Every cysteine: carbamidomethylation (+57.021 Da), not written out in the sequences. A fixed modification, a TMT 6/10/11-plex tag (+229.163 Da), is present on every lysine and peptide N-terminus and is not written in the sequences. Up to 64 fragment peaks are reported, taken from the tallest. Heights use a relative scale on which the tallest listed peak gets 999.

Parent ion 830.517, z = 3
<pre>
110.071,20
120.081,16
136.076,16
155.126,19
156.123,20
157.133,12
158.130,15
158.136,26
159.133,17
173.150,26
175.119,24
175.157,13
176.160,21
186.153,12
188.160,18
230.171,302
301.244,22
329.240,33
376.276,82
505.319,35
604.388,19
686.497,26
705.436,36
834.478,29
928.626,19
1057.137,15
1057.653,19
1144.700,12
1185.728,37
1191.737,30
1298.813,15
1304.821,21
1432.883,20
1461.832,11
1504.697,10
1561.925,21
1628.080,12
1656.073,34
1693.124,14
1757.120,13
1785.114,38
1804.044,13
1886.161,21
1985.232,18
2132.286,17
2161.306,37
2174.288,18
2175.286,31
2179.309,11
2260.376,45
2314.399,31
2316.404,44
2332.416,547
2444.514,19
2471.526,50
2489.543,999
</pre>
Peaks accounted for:
| m/z | ion |
|---|---|
| 230.171 | whole tag |
| 301.244 | a1 |
| 329.240 | b1 |
| 376.276 | y1 |
| 505.319 | y2 |
| 604.388 | y3 |
| 686.497 | b2 |
| 705.436 | y4 |
| 834.478 | y5 |
| 928.626 | b4 |
| 1185.728 | b6 |
| 1191.737 | y6 |
| 1298.813 | b7 |
| 1304.821 | y7 |
| 1432.883 | y8 |
| 1561.925 | y9 |
| 1628.080 | a8 |
| 1656.073 | b8 |
| 1757.120 | a9 |
| 1785.114 | b9 |
| 1804.044 | y11 |
| 1886.161 | b10 |
| 1985.232 | b11 |
| 2161.306 | y12 |
| 2489.543 | parent |
Suggested sequence: VKLEEQLKETVEK
Match confidence: very strong
Next best: none
Modified residues: only the fixed ones; Calculated monoisotopic mass: 2488.5288 Da; Backbone bonds with an ion: 11 of 12; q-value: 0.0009; Measured neutral mass: 2488.529 Da; Residues whose order the peaks leave open: L3-E4

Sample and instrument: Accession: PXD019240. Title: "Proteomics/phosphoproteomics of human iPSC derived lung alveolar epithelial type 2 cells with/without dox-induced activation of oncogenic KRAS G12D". Sample species: Homo sapiens. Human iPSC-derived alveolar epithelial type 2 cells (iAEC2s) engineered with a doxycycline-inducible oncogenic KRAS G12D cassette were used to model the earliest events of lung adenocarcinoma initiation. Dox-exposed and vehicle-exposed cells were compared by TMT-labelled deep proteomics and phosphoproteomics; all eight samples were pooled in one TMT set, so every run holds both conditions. Sample conditions: strain: iPSC line with NKX2-1 GFP and SFTPC tdTomato reporters; material: iPSC-derived alveolar epithelial type 2 cells; genotype: doxycycline-inducible KRAS G12D in AAVS1; extract: whole proteome; tmt mix: doxycycline vs vehicle. Digested with trypsin. Analysis was carried out on Q Exactive HF-X. Where isotope peaks gave a fragment's charge, it was converted to its singly charged m/z.